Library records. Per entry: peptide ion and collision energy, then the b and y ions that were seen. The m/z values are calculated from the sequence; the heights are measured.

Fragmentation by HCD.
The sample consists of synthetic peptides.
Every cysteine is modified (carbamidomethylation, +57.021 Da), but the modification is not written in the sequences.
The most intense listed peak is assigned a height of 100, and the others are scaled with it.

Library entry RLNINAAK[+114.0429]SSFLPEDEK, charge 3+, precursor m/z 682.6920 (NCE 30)
147.113 7 y1
249.163 2 b4 2+
270.192 2 b2
276.155 14 y2
306.185 6 b5 2+
341.703 4 b6 2+
384.235 6 b3
391.182 9 y3
497.319 11 b4
498.291 7 b8 2+
520.225 4 y4
541.807 3 b9 2+
611.362 21 b5
617.278 100 y5
647.320 8 y10 2+
658.857 4 b11 2+
682.399 37 b6
682.838 8 y11 2+
715.399 4 b12 2+
730.362 23 y6
753.437 67 b7
877.430 19 y7
964.462 31 y8
995.574 9 b8
1051.494 52 y9
1293.632 5 y10
1429.791 2 b12

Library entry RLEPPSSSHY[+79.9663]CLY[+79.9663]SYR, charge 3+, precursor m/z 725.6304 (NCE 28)
175.119 35 y1
270.192 6 b2
338.182 7 y2
399.235 100 b3
425.214 28 y3
496.251 65 b9 2+
617.766 86 b10 2+
661.227 83 y8 2+
668.244 30 y4
680.373 8 b6
697.782 46 b11 2+
704.743 23 y9 2+
748.259 19 y10 2+
754.324 16 b12 2+
767.405 31 b7
781.328 27 y5
840.302 9 y12 2+
854.437 76 b8
875.838 26 b13 2+
888.828 87 y13 2+
919.354 9 b14 2+
941.359 68 y6
1184.388 66 y7

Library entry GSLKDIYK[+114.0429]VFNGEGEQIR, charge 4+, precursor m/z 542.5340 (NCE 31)
145.061 4 b2
175.119 21 y1
208.634 2 y3 2+
288.203 24 y2
301.666 4 y5 2+
386.240 2 b4
416.262 46 y3
501.267 17 b5
510.280 11 b8 2+
525.254 3 y9 2+
545.304 15 y4
559.814 4 b9 2+
602.326 100 y5
614.351 45 b6
633.348 3 b10 2+
690.370 4 b11 2+
695.857 14 y11 2+
718.880 5 b12 2+
777.414 22 b7
788.390 14 y7
902.433 6 y8
1019.552 5 b8
1049.501 6 y9

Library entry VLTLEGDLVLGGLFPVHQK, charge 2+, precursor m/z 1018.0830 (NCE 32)
213.160 26 b2
275.171 11 y2
314.207 43 b3
412.230 42 y3
427.292 6 b4
556.334 6 b5
608.352 100 y5
613.356 4 b6
728.383 26 b7
740.420 5 y14 2+
755.420 28 y6
804.941 4 y15 2+
841.467 17 b8
861.483 4 y16 2+
868.504 6 y7
925.525 21 y8
940.535 9 b9
982.547 70 y9
1095.631 73 y10
1194.699 35 y11
1307.783 20 y12
1422.810 10 y13
1479.832 35 y14
1608.874 16 y15

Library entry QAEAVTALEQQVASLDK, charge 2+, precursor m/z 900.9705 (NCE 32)
147.113 15 y1
200.103 32 b2
262.140 32 y2
329.146 38 b3
375.224 17 y3
400.183 29 b4
462.256 58 y4
499.251 12 b5
533.293 39 y5
632.361 22 y6
671.336 10 b7
760.420 14 y7
888.479 22 y8
1017.521 47 y9
1130.605 43 y10
1201.642 42 y11
1302.690 100 y12
1401.758 28 y13
1472.796 14 y14
1601.838 8 y15

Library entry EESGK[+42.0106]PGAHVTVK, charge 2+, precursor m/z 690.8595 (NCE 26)
147.113 3 y1
246.181 3 y2
259.092 3 b2
346.124 2 b3
347.229 7 y3
404.737 2 y8 2+
518.301 3 y10 2+
561.817 26 y11 2+
573.251 14 b5
583.356 3 y5
626.338 2 y12 2+
808.468 100 y8
978.573 2 y9
1035.595 3 y10
1122.627 5 y11
1234.606 3 b12

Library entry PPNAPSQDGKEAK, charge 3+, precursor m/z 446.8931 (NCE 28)
147.113 20 y1
195.113 9 b2
218.150 39 y2
266.658 44 y5 2+
309.156 12 b3
324.172 5 y6 2+
347.193 13 y3
380.193 100 b4
388.201 3 y7 2+
475.287 4 y4
480.243 39 y9 2+
515.762 14 y10 2+
532.309 41 y5
561.265 20 b11 2+
564.278 40 b6
572.783 11 y11 2+
596.783 3 b12 2+
621.310 58 y12 2+
647.336 61 y6
692.336 4 b7
775.394 5 y7
807.363 22 b8
862.427 10 y8
864.385 3 b9
959.479 36 y9
1030.516 14 y10

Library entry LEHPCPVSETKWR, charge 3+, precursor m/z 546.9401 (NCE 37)
175.119 20 y1
243.134 4 b2
295.674 10 y4 2+
319.142 10 b5 2+
361.198 24 y2
367.668 2 b6 2+
380.193 41 b3
403.711 10 y6 2+
477.246 1 b4
489.293 18 y3
501.772 12 y8 2+
581.787 10 y9 2+
590.341 41 y4
630.314 14 y10 2+
637.276 51 b5
719.383 25 y5
734.329 2 b6
806.416 100 y6
833.397 5 b7
905.484 11 y7
1002.537 77 y8
1162.567 6 y9
1259.620 4 y10

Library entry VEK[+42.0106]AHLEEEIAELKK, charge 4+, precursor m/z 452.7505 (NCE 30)
147.113 12 y1
194.650 6 y3 2+
229.118 19 b2
259.171 1 y4 2+
275.208 22 y2
294.689 20 y5 2+
304.164 2 b5 2+
351.231 10 y6 2+
388.292 29 y3
399.224 6 b3
415.753 1 y7 2+
425.227 10 b7 2+
470.593 2 y12 3+
489.748 27 b8 2+
517.334 45 y4
527.294 17 y13 3+
544.795 2 y9 2+
554.269 25 b9 2+
570.309 10 y14 3+
588.372 100 y5
601.337 2 y10 2+
607.320 7 b5
669.867 6 y11 2+
701.456 20 y6
705.385 12 y12 2+
720.404 4 b6
790.438 2 y13 2+
830.498 10 y7
849.446 9 b7
959.541 5 y8
978.489 15 b8
1088.583 2 y9
1107.532 23 b9

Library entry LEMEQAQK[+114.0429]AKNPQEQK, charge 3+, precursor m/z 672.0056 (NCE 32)
147.113 8 y1
243.134 96 b2
275.171 16 y2
372.188 3 y6 2+
374.174 7 b3
404.214 9 y3
436.235 2 y7 2+
471.754 3 y8 2+
503.217 5 b4
532.273 3 y4
592.823 15 y9 2+
629.325 64 y5
656.852 10 y10 2+
692.371 45 y11 2+
743.368 37 y6
756.400 35 y12 2+
820.921 49 y13 2+
830.371 7 b7
871.463 17 y7
886.441 100 y14 2+
942.500 40 y8
950.963 30 y15 2+
1143.546 8 b9
1184.638 14 y9
1312.697 5 y10
1383.734 5 y11

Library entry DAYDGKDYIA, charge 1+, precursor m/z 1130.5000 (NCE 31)
187.071 13 b2
350.135 14 b3
465.162 21 b4
522.183 9 b5
609.324 12 y5
650.278 25 b6
666.346 17 y6
765.305 100 b7
781.373 6 y7
928.368 59 b8
944.436 5 y8
1041.452 29 b9

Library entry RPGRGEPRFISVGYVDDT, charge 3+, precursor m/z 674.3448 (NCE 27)
120.066 43 y1
234.146 5 b4 2+
235.092 38 y2
254.161 24 b2
327.178 100 b6 2+
350.119 10 y3
449.188 5 y4
453.754 10 b8 2+
583.831 5 b10 2+
653.348 10 b6
676.881 19 b12 2+
705.392 38 b13 2+
786.923 71 b14 2+
836.458 52 b15 2+
884.437 19 y16 2+
893.971 48 b16 2+
932.963 14 y17 2+
951.484 19 b17 2+
1368.679 14 y12

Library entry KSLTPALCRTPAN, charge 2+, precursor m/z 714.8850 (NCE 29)
133.061 3 y1
216.134 5 b2
301.151 6 y3
329.218 8 b3
402.198 2 y4
430.266 22 b4
500.256 11 y9 2+
550.779 4 y10 2+
558.299 3 y5
564.813 2 b10 2+
598.356 2 b6
648.858 12 b12 2+
650.838 2 y12 2+
711.440 2 b7
718.330 9 y6
831.414 6 y7
902.451 6 y8
999.504 100 y9
1100.552 18 y10
1128.619 3 b10
1213.636 8 y11
1300.668 12 y12